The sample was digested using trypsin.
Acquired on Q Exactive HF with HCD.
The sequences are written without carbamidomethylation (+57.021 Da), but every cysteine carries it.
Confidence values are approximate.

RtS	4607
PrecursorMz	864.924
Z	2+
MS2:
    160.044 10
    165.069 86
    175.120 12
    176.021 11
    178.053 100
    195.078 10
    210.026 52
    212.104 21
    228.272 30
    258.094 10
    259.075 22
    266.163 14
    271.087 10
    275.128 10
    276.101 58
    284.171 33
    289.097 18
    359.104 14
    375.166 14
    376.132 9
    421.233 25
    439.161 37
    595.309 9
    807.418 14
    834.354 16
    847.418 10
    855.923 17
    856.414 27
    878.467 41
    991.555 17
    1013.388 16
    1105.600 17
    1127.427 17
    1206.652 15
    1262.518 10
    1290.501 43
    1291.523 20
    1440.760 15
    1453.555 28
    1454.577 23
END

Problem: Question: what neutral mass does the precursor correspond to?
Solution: Take the m/z, subtract 1.00728, multiply what remains by 2, and you get 1727.833 Da.

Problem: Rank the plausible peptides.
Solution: QCSFTNIACLLHHK [99%]

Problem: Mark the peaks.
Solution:
284.171  y2 +HK
421.233  y3 +H
807.418  y6 +CLL
878.467  y7 +A
991.555  y8 +I
1105.600  y9 +N
1206.652  y10 +T
1440.760  y12 +SF
289.097  b2 +QC
376.132  b3 +S
266.163  y2-H2O
595.309  y10-NH3++
271.087  b2-H2O
359.104  b3-NH3
834.354  b7-NH3
855.923  parent-H2O++
856.414  parent-NH3++

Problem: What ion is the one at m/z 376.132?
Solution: m/z: 376.132 | Ion: b3 | Description: the first 3 residues (QCS), charge 1+

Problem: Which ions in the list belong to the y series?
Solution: y2, y3, y6, y7, y8, y9, y10 and y12.

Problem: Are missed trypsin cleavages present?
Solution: None were missed.